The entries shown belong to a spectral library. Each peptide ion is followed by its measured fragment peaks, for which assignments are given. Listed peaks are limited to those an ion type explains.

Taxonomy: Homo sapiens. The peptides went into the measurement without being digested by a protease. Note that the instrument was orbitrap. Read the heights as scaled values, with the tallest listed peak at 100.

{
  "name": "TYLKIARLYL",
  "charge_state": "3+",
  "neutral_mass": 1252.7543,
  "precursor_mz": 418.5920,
  "m_z": [132.102,136.076,237.124,242.187,265.119,423.764,495.329,564.351,635.388,748.472,876.567],
  "ab": [14,33,87,7,5,7,7,5,30,100,71],
  "ann": ["y_1","imm Y","a_2","int. LK","b_2","b_7^2","y_8^2","y_4","y_5","y_6","y_7"]
}
Confidence: confident